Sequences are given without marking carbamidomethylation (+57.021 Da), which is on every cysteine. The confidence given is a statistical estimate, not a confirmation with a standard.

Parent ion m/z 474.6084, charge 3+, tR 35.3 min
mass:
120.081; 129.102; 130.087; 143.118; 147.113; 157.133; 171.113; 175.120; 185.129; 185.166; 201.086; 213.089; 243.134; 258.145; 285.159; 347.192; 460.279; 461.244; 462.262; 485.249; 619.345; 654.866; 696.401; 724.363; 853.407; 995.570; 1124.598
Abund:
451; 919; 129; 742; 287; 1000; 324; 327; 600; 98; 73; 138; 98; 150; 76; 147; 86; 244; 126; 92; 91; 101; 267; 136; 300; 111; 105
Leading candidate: LALENGKHVLAEK, confident, 99%
Intensity explained: 58%; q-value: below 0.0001; Neutral mass: 1420.803 Da; Stretches of unproven order: N5-K7, H8-V9, A11-E12
Labelled peaks: 147.113 y1 | 347.192 y3 | 460.279 y4 | 696.401 y6 | 995.570 y9 | 1124.598 y10 | 619.345 y11++ | 654.866 y12++ | 185.129 b2 | 129.102 y1-H2O | 130.087 y1-NH3 | 258.145 y2-H2O | 157.133 a2 | 201.086 internal-AE | 243.134 internal-LE

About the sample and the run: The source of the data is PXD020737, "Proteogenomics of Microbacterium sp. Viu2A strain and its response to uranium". The sample was obtained from Microbacterium sp. Experimental condition: strain: Viu2A. Enzymatic digestion was performed using trypsin. Analysis was carried out on Q Exactive HF.